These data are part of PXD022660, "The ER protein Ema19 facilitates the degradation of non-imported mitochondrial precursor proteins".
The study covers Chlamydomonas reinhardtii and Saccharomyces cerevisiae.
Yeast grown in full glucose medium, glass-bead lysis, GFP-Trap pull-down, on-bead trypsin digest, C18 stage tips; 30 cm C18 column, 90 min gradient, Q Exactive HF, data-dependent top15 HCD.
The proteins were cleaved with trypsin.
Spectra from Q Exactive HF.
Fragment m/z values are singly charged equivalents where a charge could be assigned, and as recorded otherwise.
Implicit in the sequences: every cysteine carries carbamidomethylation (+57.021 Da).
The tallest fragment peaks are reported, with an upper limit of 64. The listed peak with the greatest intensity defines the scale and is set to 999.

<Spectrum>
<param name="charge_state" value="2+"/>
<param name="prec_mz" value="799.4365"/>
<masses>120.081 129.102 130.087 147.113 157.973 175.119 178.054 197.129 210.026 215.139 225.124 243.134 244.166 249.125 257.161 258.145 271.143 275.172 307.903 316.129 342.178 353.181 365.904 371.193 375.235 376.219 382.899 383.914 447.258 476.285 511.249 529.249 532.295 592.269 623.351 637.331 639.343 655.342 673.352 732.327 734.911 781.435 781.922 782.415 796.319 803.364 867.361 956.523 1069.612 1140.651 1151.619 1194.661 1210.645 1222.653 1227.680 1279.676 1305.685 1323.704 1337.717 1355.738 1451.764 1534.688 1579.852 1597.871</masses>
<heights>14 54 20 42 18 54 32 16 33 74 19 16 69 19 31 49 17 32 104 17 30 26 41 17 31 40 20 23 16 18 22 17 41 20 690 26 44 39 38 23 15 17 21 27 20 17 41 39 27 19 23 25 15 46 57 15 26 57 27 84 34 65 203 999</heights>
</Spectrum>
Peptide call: EIQSAIRPAGQATQK [0.99]
Elemental formula: C67H116N22O23
Theoretical neutral mass: 1596.8584 Da
Mass error: +0.0 ppm
Intensity explained: 51%
Bond coverage: 10 of 14
Measured neutral mass: 1596.858 Da
Order not fixed by the main ion series: R7-Q11
Peak identities:
y(1): 147.113
y(2): 275.172
y(3): 376.219
y(4): 447.258
y(9): 956.523
y(10): 1069.612
y(11): 1140.651
y(12): 1227.680
y(13): 1355.738
y(14)^2+: 734.911
b(2): 243.134
b(3): 371.193
b(11): 1151.619
b(12): 1222.653
b(13): 1323.704
b(14): 1451.764
y(1)-18: 129.102
y(1)-17: 130.087
y(2)-18: 257.161
y(2)-17: 258.145
y(8)-18: 782.415
y(12)-17: 1210.645
y(13)-18: 1337.717
b(2)-18: 225.124
b(3)-18: 353.181
b(5)-18: 511.249
b(13)-18: 1305.685
a(2): 215.139
a(12): 1194.661
precursor: 1597.871